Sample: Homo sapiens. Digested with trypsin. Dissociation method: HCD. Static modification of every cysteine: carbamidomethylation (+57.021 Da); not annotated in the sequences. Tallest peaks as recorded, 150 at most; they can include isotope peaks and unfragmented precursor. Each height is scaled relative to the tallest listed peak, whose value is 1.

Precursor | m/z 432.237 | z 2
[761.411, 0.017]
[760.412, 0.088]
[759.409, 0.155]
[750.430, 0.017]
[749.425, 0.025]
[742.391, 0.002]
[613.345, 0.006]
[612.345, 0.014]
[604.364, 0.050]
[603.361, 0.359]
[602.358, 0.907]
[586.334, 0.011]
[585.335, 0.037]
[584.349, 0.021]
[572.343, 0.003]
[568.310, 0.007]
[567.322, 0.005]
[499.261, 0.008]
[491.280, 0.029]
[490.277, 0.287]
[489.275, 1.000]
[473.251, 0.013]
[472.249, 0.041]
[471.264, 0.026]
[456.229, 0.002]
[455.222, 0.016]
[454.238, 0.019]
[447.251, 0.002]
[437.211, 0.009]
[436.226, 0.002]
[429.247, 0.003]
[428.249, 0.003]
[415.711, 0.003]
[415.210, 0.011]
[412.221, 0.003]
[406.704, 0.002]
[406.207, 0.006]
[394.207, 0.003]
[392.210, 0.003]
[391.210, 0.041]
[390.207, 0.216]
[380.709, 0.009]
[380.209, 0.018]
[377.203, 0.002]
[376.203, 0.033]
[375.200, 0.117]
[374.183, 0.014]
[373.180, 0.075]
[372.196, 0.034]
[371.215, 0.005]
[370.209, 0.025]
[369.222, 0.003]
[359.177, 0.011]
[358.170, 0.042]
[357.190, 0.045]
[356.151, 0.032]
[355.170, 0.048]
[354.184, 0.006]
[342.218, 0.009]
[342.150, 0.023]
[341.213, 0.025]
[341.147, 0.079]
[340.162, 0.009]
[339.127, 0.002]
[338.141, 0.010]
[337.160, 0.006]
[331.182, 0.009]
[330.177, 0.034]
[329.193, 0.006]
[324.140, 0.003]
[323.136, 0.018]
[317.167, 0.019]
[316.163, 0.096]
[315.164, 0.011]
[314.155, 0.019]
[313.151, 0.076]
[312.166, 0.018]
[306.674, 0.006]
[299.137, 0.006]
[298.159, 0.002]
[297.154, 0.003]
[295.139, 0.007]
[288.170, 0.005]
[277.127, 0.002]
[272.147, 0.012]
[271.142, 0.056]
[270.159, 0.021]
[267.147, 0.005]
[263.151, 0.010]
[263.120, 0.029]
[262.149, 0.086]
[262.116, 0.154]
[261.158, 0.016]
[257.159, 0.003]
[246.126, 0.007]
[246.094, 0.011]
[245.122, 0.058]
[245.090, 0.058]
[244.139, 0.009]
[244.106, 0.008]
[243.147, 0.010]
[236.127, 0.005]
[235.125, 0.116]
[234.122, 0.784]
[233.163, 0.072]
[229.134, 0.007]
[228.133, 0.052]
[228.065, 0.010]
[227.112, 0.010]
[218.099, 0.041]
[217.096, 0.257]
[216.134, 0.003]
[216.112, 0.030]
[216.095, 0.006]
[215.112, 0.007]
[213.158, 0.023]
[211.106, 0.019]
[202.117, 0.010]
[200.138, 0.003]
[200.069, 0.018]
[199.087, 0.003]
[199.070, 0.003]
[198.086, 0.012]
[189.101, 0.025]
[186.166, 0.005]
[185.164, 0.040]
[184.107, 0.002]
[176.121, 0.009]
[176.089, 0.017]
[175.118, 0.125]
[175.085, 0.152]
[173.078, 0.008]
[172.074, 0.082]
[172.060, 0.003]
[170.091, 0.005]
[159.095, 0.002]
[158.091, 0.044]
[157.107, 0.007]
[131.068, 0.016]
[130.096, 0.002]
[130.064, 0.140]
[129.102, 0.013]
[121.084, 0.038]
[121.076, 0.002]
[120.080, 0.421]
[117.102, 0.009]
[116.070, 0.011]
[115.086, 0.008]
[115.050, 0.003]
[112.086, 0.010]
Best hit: NFIVQSR, 0.99
Modified residues: none; Calculated mass: 862.4661 Da; Intensity explained: 74%; From protein: UBX domain-containing protein 2B (UBXN2B, Q14CS0); Protein's organism: Homo sapiens; Observed mass: 862.459 Da
Interpreted peaks:
y(1): 175.118
y(2): 262.149
y(3): 390.207
y(4): 489.275
y(5): 602.358
y(6): 749.425
b(2): 262.116
b(3): 375.200
y(1)-H2O: 157.107
y(1)-NH3: 158.091
y(2)-H2O: 244.139
y(2)-NH3: 245.122
y(3)-H2O: 372.196
y(3)-NH3: 373.180
y(4)-H2O: 471.264
y(4)-NH3: 472.249
y(5)-H2O: 584.349
y(5)-NH3: 585.335
b(2)-H2O: 244.106
b(2)-NH3: 245.090
b(3)-H2O: 357.190
b(3)-NH3: 358.170
a(2): 234.122
internal IV-CO: 185.164
internal QS-H2O: 198.086
internal VQ-CO: 200.138
internal IV: 213.158
internal QS: 216.095
internal VQ: 228.133
internal FI-CO: 233.163
internal FI: 261.158
internal VQS-H2O: 297.154
internal VQS: 315.164
internal IVQ: 341.213
internal IVQS: 428.249
imm. R-NH3: 112.086
imm. F: 120.080
imm. F iso1: 121.084
y(1)-NH3 iso1: 159.095
y(1) iso1: 176.121
internal IV-CO iso1: 186.166
internal VQ iso1: 229.134
a(2) iso1: 235.125
a(2) iso2: 236.127
b(2)-NH3 iso1: 246.094
y(2)-NH3 iso1: 246.126
b(2) iso1: 263.120
y(2) iso1: 263.151
internal IVQ iso1: 342.218
b(3)-NH3 iso1: 359.177
y(3)-NH3 iso1: 374.183
b(3) iso1: 376.203
b(3) iso2: 377.203
y(3) iso1: 391.210
y(3) iso2: 392.210
y(4)-NH3 iso1: 473.251
y(4) iso1: 490.277
y(4) iso2: 491.280
y(5)-NH3 iso1: 586.334
y(5) iso1: 603.361
y(5) iso2: 604.364
y(6) iso1: 750.430